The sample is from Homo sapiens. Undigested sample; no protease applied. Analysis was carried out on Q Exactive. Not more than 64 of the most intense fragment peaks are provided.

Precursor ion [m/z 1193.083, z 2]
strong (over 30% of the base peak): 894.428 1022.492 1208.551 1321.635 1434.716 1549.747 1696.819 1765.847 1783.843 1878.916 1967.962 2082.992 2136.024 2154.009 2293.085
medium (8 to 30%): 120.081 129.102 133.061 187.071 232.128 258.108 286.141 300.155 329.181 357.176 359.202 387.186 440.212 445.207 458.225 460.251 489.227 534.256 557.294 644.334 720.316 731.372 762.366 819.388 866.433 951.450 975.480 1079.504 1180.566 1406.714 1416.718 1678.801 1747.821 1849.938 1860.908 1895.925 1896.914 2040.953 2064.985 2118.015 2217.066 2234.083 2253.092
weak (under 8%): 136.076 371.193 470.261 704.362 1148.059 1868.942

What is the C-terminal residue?
N = asparagine.

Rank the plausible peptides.
* TTRTPSSYGAGELLDFSLADAVN (prob. 99%)

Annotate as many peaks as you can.
120.081: imm. F | 133.061: y1 | 136.076: imm. Y | 187.071: internal-GE | 232.128: y2 | 258.108: internal-AGE | 286.141: y3-NH3 | 300.155: internal-GEL | 357.176: internal-ADAV | 359.202: b3 | 371.193: internal-AGEL | 387.186: internal-SLAD | 460.251: b4 | 489.227: y5 | 644.334: b6 | 731.372: b7 | 819.388: y8-NH3 | 866.433: a8 | 894.428: b8 | 951.450: b9 | 975.480: b19-H2O^2 | 1022.492: b10 | 1079.504: b11 | 1208.551: b12 | 1321.635: b13 | 1406.714: a14 | 1416.718: b14-H2O | 1434.716: b14 | 1549.747: b15 | 1678.801: b16-H2O | 1696.819: b16 | 1765.847: b17-H2O | 1783.843: b17 | 1868.942: a18 | 1878.916: b18-H2O | 1896.914: b18 | 1967.962: b19 | 2064.985: b20-H2O | 2082.992: b20 | 2136.024: b21-H2O | 2154.009: b21 | 2253.092: b22

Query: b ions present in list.
b3, b4, b6, b7, b8, b9, b10, b11, b12, b13, b14, b15, b16, b17, b18, b19, b20, b21 and b22.

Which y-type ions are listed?
y1, y2 and y5.

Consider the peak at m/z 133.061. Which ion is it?
m/z 133.061 = y1; the last residue (N), charge 1+.